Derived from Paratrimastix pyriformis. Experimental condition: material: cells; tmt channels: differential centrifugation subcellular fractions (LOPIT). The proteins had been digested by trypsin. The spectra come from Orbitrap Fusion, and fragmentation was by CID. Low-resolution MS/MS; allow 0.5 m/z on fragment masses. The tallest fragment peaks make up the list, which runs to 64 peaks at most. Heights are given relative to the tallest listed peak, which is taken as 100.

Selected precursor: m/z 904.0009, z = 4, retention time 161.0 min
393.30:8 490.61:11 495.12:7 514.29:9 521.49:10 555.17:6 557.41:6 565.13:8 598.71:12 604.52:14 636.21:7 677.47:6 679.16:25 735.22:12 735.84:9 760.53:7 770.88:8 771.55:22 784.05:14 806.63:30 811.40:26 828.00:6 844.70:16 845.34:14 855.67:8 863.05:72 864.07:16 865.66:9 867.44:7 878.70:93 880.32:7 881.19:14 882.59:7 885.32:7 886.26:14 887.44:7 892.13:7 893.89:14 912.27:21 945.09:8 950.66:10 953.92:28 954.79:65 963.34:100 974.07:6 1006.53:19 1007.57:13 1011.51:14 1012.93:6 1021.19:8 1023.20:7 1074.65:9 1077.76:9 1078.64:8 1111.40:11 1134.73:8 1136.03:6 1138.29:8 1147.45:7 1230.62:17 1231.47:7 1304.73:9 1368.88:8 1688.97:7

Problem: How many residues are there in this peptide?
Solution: Peptide length = 31 residues.

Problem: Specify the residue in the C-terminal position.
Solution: Residue: arginine (R).

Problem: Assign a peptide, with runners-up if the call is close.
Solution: [TMT6plex]-K[TMT6plex]GAEGDLLNLAALSLPAQEEGAQPLFGAAFR
ID confidence: 99%

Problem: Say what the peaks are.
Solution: 393.30 = y3, 521.49 = y5, 878.70 = y8, 1006.53 = y9, 1077.76 = y10, 1134.73 = y11, 1688.97 = y16, 845.34 = y16 2+, 945.09 = y18 2+, 844.70 = b4, 679.16 = b9 2+, 735.84 = b10 2+, 806.63 = b12 2+, 863.05 = b13 2+, 963.34 = b15 2+, 1011.51 = b16 2+, 1111.40 = b18 2+, 1007.57 = y9 13C

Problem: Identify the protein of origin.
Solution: AP-3 complex subunit beta (PAPYR_3863, A0ABQ8URH9), residues 775 to 805.

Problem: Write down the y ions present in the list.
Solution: y3, y5, y8, y9, y10, y11, y16 and y18.

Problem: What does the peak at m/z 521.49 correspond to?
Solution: m/z 521.49 is identified as y5, representing the last 5 residues (GAAFR), charge 1+.

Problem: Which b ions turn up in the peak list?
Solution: b4, b9, b10, b12, b13, b15, b16 and b18.